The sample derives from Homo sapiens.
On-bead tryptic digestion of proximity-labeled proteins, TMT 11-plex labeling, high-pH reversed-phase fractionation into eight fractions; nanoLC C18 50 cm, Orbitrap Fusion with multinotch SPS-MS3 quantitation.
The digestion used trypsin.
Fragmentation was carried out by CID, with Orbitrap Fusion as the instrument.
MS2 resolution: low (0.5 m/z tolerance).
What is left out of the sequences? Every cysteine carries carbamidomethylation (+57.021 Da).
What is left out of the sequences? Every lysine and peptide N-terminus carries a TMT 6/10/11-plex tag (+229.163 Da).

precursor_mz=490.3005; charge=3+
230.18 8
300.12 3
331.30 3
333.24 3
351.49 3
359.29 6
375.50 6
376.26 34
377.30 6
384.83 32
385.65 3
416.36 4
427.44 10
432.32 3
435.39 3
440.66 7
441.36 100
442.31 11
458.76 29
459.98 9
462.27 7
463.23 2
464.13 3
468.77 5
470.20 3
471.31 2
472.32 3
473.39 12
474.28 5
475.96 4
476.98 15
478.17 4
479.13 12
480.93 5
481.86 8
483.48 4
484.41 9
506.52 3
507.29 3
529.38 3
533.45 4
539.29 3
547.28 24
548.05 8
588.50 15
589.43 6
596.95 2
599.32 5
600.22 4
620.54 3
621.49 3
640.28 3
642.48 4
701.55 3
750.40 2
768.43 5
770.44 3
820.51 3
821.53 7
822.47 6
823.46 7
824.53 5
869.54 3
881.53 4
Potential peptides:
- HDSAQLVLK	0.90
Modifications: only the fixed ones | Error: -1.2 ppm | Share of listed intensity explained: 46% | Protein match: Disintegrin and metalloproteinase domain-containing protein 9 (ADAM9, Q13443) | Species: Homo sapiens | Order not shown by the fragments: H1-A4, V7-L8
Annotation: 376.26 y1, 377.30 y1 isotope, 384.83 b5++, 441.36 b6++, 484.41 prec-H2O+++, 547.28 b8++, 588.50 y3, 589.43 y3 isotope, 640.28 b4, 701.55 y4, 768.43 b5, 881.53 b6